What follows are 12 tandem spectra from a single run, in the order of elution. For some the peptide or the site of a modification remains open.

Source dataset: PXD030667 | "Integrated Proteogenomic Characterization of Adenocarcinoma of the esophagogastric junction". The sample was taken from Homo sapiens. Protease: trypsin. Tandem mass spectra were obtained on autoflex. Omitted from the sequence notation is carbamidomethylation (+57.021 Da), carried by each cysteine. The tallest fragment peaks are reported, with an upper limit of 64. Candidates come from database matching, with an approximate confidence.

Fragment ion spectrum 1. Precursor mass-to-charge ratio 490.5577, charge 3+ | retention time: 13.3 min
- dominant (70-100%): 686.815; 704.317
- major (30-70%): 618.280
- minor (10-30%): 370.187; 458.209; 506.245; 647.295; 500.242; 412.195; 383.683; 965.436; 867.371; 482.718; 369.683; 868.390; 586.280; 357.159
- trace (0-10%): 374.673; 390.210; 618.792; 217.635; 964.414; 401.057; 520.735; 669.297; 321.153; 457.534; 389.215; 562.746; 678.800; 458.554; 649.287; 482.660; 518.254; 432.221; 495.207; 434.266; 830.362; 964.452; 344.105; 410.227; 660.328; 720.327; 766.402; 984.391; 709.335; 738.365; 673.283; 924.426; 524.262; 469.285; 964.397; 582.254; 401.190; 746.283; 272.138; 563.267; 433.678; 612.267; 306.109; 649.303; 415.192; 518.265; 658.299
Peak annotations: 709.335: y5, 412.195: y6 2+ +N, 678.800: y10 2+, 389.215: b3 +IFQ, 518.265: b4 +E, 647.295: b5 +E, 500.242: b4-H2O
Putative IDs:
1) IFQEENPQT(ph)RK - 90%
Explained intensity: 10%; Backbone bonds with an ion: 5 of 10

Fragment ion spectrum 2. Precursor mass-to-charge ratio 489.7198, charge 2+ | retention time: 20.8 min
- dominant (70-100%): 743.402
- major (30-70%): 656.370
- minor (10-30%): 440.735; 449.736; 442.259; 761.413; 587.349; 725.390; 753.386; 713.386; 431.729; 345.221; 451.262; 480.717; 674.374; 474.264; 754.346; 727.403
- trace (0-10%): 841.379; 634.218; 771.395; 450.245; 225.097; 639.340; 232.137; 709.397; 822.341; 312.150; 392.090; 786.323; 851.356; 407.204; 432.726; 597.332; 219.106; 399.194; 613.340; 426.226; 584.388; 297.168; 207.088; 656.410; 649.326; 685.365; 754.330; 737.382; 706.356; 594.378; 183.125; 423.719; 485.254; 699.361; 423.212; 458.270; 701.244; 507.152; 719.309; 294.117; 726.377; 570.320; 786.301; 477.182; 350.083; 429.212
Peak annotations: 232.137: y2 +GR, 345.221: y3 +L, 474.264: y4 +E, 587.349: y5 +L, 754.346: y6 +S(ph), 841.379: y7 +S, 225.097: b2 +HS, 392.090: b3 +S(ph), 634.218: b5 +LE, 570.320: y5-NH3, 656.370: y6-H3PO4, 743.402: y7-H3PO4, 207.088: b2-H2O, 294.117: b3-H3PO4, 407.204: b4-H3PO4, 649.326: b6-H3PO4, 706.356: b7-H3PO4, 786.323: b7-H2O, 440.735: p-H3PO4 2+, 480.717: p-H2O 2+
Putative IDs:
1) HSS(ph)LELGR - 99%
Explained intensity: 50%; Backbone bonds with an ion: 6 of 7

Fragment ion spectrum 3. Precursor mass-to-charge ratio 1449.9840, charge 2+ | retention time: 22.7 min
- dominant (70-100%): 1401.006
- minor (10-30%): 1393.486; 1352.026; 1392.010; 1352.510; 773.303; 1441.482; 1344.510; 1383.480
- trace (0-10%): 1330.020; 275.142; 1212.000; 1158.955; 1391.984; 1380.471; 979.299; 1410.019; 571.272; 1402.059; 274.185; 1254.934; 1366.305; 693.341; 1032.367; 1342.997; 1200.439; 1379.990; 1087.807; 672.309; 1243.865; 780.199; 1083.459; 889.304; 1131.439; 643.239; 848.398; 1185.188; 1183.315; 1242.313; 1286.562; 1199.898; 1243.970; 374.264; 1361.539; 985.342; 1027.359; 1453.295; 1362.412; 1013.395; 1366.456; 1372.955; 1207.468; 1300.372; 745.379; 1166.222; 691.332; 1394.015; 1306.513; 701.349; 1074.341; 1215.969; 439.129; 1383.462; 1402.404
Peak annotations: 274.185: y2 +VR, 571.272: y4 +HC, 1083.459: y9, 889.304: b8, 1300.372: b11 +S(ph)DE, 848.398: y7-H2O, 1401.006: p-H3PO4 2+, 1441.482: p-NH3 2+
Putative IDs:
1) AFGES(ph)STES(ph)DEEEEEGCGHTHCVR - 15%
2) AFGESS(ph)TES(ph)DEEEEEGCGHTHCVR - 15%
3) AFGES(ph)S(ph)TESDEEEEEGCGHTHCVR - 10%
4) AFGESST(ph)ES(ph)DEEEEEGCGHTHCVR - 5%
5) other - 55%
The peaks do not settle the modification site.

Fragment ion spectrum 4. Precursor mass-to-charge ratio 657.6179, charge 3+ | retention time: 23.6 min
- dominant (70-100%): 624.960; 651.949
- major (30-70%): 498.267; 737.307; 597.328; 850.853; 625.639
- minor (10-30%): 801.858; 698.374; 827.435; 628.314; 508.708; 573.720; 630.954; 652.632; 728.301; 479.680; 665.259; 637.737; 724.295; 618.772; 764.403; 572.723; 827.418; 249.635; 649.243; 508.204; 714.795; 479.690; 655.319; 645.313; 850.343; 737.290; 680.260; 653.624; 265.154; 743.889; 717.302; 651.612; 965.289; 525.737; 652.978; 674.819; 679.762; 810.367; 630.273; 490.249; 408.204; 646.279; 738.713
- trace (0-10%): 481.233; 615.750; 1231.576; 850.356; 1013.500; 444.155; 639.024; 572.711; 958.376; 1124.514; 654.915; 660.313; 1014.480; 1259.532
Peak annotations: 498.267: y4, 249.635: y4 2+, 597.328: y5 +V, 698.374: y6 +T, 827.418: y7 +E, 1013.500: y9 +GE, 958.376: b7, 479.690: b7 2+, 508.204: b8 2+ +G, 572.723: b9 2+ +E, 737.307: b12 2+ +ETV, 850.356: b14 2+ +PE, 481.233: y4-NH3, 1124.514: y10-H2O, 265.154: b4-H3PO4 2+, 724.295: b5-H2O, 728.301: b12-H2O 2+, 624.960: p-H3PO4 3+, 651.612: p-H2O 3+, 651.949: p-NH3 3+
Putative IDs:
1) RRFS(ph)DSEGEETVPEPR - 65%
2) RRFSDS(ph)EGEETVPEPR - 35%
The peaks do not settle the modification site.

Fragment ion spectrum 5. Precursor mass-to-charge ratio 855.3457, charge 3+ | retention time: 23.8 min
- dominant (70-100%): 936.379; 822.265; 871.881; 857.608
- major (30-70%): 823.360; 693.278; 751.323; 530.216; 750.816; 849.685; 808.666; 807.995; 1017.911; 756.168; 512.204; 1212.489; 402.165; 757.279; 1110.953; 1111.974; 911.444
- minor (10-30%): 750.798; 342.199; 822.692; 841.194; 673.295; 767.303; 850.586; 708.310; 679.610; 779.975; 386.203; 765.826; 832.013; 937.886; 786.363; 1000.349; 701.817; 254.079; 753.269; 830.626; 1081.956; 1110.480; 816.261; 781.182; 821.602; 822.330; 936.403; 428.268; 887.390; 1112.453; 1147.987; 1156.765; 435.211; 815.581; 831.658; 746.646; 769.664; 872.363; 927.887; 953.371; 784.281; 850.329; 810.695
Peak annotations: 428.268: y4, 750.816: y13 2+, 871.881: y15 2+ +NQ, 1017.911: y17 2+ +YE, 1081.956: y18 2+ +Q, 1110.480: y19 2+ +G, 807.995: y21 3+ +SD, 402.165: b5, 530.216: b6 +Q, 693.278: b7 +Y, 822.330: b8 +E, 936.379: b9 +N, 701.817: y13-H3PO4 2+, 887.390: y16-H3PO4 2+, 927.887: y16-NH3 2+, 512.204: b6-H2O, 936.403: b18-H3PO4 2+, 822.692: p-H3PO4 3+, 849.685: p-NH3 3+, 751.323: y13 2+ isotope
Putative IDs:
1) AASDGQYENQSPEATS(ph)PRS(ph)PGVR - 35%
2) AASDGQYENQS(ph)PEATSPRS(ph)PGVR - 25%
3) AASDGQYENQS(ph)PEATS(ph)PRSPGVR - 20%
4) other - 20%
The peaks do not settle the modification site.

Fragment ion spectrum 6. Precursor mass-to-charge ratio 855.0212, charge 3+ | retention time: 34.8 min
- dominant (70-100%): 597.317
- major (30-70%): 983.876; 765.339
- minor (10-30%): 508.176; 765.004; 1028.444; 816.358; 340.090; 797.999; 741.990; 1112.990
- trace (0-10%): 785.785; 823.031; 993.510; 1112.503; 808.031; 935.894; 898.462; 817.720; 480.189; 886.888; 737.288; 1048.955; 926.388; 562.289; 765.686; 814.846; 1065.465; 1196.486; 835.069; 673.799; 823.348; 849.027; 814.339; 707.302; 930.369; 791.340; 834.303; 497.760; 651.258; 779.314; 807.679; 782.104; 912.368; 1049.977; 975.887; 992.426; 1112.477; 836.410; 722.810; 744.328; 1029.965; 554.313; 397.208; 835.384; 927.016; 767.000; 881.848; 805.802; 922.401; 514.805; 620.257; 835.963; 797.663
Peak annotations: 597.317: y5, 993.510: y9, 886.888: y15 2+, 922.401: y16 2+ +A, 1028.444: y18 2+ +PD, 1112.503: y20 2+ +PA, 741.990: y20 3+, 797.663: y21 3+ +S(ph), 340.090: b3 +ATS(ph), 508.176: b5 +PA, 785.785: b14 2+, 834.303: b15 2+ +P, 983.876: b18 2+ +LAD, 881.848: b16-H2O 2+, 849.027: p-H2O 3+, 397.208: PLAD internal
Putative IDs:
1) ATS(ph)PAPDADSCCKEPLADPPPMR - 80%
2) AT(ph)SPAPDADSCCKEPLADPPPMR - 10%
The peaks do not settle the modification site.

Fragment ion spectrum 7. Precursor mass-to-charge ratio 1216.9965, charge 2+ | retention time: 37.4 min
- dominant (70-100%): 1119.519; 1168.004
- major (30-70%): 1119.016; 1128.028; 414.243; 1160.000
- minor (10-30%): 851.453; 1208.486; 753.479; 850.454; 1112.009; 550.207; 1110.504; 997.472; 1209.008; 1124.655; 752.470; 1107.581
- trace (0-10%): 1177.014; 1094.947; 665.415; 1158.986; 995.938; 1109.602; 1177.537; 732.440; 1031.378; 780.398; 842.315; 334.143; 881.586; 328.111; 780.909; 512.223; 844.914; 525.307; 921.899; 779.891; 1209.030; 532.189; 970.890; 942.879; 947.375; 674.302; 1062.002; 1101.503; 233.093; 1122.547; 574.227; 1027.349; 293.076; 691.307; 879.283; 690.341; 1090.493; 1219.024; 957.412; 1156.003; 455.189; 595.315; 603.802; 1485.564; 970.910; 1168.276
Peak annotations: 512.223: y4, 850.454: y7 +PLK, 1107.581: y9 +EK, 970.910: y16 2+, 1094.947: y18 2+ +TF, 550.207: b5, 842.315: b7 +EY, 414.243: y4-H3PO4, 752.470: y7-H3PO4, 1124.655: y10-H3PO4, 921.899: y16-H3PO4 2+, 1110.504: y19-H3PO4 2+, 328.111: b3-H2O, 1485.564: b13-H3PO4, 1168.004: p-H3PO4 2+, 1208.486: p-NH3 2+
Putative IDs:
1) DETFGEYSDS(ph)DEKPLKGS(ph)LR - 65%
2) DETFGEYS(ph)DSDEKPLKGS(ph)LR - 20%
3) other - 15%
The peaks do not settle the modification site.

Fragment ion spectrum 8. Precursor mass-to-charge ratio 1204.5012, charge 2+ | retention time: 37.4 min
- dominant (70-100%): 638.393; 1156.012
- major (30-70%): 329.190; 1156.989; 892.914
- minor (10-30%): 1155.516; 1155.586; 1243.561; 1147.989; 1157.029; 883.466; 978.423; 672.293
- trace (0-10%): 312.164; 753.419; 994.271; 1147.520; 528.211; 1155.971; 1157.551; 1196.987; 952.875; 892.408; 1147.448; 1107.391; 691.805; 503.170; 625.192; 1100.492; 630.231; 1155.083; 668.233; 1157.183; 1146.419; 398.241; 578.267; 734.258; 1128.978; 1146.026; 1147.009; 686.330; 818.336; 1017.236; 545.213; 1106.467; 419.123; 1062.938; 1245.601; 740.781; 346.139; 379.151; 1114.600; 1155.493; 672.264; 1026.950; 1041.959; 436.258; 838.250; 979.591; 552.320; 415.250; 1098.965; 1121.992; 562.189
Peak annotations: 329.190: y3 +PGR, 638.393: y6 +PLV, 753.419: y7 +D, 1243.561: y11, 686.330: y12 2+ +K, 892.408: y16 2+, 978.423: y18 2+ +GD, 625.192: b6, 312.164: y3-NH3, 1147.448: b11-H2O, 1155.516: p-H3PO4 2+, 672.293: PEEGKM internal
Putative IDs:
1) VEGS(ph)GDPEEGKMDDEDPLVPGR - 90%
Explained intensity: 36%; Backbone bonds with an ion: 7 of 21

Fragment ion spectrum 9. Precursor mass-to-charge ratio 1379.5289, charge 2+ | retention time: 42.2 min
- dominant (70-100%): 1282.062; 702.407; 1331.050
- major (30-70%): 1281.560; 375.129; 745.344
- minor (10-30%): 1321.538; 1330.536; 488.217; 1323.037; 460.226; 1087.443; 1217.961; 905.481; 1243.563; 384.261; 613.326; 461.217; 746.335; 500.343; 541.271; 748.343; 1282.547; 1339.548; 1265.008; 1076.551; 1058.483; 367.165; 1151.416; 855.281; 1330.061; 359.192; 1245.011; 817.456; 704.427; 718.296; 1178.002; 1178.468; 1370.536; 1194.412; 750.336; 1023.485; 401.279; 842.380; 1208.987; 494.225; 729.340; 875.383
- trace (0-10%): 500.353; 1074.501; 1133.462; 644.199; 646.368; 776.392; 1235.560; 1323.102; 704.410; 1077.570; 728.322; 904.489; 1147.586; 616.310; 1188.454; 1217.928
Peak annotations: 500.353: y4, 702.407: y6 +SD, 817.456: y7 +D, 904.489: y8 +S, 1076.551: y10 +TA, 1243.563: y11 +S(ph), 375.129: b3 +MEN, 488.217: b4 +L, 616.310: b5 +K, 745.344: b6 +E, 384.261: y3-NH3, 1265.008: y22-H3PO4 2+, 728.322: b6-NH3, 1330.536: p-H3PO4 2+, 1370.536: p-H2O 2+
Putative IDs:
1) MENLKEEEDDDS(ph)S(ph)TASDSDVLIR - 90%
2) MENLKEEEDDDS(ph)STAS(ph)DSDVLIR - 5%
The peaks do not settle the modification site.
Explained intensity: 30%; Backbone bonds with an ion: 10 of 22

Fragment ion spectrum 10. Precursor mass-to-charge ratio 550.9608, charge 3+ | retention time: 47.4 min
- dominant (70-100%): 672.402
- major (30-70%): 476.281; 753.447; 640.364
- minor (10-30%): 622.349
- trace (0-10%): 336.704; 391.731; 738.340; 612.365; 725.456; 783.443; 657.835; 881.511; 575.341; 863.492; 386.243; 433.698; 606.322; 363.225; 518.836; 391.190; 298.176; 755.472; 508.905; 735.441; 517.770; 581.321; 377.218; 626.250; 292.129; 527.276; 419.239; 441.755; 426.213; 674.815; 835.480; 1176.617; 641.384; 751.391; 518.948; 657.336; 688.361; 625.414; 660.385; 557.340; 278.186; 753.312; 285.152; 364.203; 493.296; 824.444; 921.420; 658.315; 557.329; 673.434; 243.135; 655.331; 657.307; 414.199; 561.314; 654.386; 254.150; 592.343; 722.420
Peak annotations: 476.281: y4, 575.341: y5 +V, 672.402: y6 +P, 336.704: y6 2+, 738.340: b6, 426.213: b7 2+ +L, 557.340: y5-H2O, 654.386: y6-H2O, 783.443: y7-NH3, 391.731: y7-H2O 2+, 285.152: b3-H3PO4, 414.199: b4-H3PO4, 527.276: b5-H3PO4, 640.364: b6-H3PO4, 753.447: b7-H3PO4, 881.511: b8-H3PO4, 243.135: EL internal, 298.176: PVT internal
Putative IDs:
1) S(ph)SKELLLQPVTISR - 55%
2) SS(ph)KELLLQPVTISR - 45%
The peaks do not settle the modification site.

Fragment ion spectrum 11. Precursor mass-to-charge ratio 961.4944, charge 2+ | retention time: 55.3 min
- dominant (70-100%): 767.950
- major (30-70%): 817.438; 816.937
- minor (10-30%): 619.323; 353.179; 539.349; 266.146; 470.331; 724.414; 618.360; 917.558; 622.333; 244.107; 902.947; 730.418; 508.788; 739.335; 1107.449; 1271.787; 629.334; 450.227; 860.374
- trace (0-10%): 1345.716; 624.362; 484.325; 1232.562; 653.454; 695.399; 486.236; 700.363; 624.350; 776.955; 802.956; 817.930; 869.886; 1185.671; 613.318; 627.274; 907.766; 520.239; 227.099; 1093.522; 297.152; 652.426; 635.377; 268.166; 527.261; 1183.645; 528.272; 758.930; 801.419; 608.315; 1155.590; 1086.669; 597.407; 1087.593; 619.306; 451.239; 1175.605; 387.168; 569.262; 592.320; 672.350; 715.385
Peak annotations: 470.331: y4, 1183.645: y11, 592.320: y11 2+, 816.937: y16 2+, 387.168: b4, 739.335: b8, 539.349: y5-H3PO4, 619.323: y5-H2O, 635.377: y13-H3PO4 2+, 767.950: y16-H3PO4 2+, 266.146: PPA internal, 353.179: ASPP internal, 817.438: y16 2+ isotope
Putative IDs:
1) MASPPAPSPAPPAIS(ph)PIIK - 90%
Explained intensity: 43%; Backbone bonds with an ion: 4 of 18

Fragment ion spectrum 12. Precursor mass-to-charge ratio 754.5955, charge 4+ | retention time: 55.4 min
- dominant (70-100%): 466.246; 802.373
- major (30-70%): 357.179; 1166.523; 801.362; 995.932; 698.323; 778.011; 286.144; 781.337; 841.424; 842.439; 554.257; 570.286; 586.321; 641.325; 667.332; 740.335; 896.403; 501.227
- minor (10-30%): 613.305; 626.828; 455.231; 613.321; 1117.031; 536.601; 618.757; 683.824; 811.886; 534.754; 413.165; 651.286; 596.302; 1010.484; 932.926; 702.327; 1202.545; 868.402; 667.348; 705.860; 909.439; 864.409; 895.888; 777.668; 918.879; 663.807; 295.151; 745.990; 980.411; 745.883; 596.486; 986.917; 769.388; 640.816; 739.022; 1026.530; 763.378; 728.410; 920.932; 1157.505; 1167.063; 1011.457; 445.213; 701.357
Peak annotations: 466.246: y4, 613.321: y5 +F, 841.424: y7 +DL, 698.323: y12 2+, 995.932: y17 2+, 777.668: y20 3+ +PSR, 801.362: y21 3+ +A, 896.403: y24 3+ +GDL, 501.227: b6, 295.151: y2-NH3, 986.917: y17-H2O 2+, 1117.031: y20-H3PO4 2+, 1157.505: y20-NH3 2+, 596.302: b7-H2O, 667.348: b8-H2O, 802.373: b16-NH3 2+, 413.165: PAED internal
Putative IDs:
1) GSALGDLAPSRPPSFS(ph)PCPAEDLFPGHR - 60%
2) GSALGDLAPSRPPS(ph)FSPCPAEDLFPGHR - 20%
3) GSALGDLAPS(ph)RPPSFSPCPAEDLFPGHR - 5%
The peaks do not settle the modification site.